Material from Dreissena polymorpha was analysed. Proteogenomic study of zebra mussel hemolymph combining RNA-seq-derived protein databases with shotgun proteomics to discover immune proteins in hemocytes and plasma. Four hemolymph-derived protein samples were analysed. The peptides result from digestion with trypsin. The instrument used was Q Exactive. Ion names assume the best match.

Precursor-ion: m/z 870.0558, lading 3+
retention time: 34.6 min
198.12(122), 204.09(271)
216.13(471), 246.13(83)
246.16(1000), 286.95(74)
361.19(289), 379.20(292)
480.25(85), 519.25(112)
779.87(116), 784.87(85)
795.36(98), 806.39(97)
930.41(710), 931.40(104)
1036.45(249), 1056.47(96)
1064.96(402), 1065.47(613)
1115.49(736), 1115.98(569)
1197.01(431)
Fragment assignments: 246.16: y2; 361.19: y3; 519.25: y5; 795.36: y7; 779.87: y14²⁺; 930.41: y17²⁺; 1036.45: y19²⁺; 1064.96: y20²⁺; 1115.49: y21²⁺; 1197.01: y22²⁺; 216.13: b2; 379.20: b3; 480.25: b4; 198.12: b2-H2O; 1115.98: b21-NH3²⁺
First choice: SKYTGPDGEDRYGASTQFEASDAR (0.90)
Error: -0.7 ppm
Backbone bonds with an ion: 10 of 23
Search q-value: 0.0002
Protein's organism: Dreissena polymorpha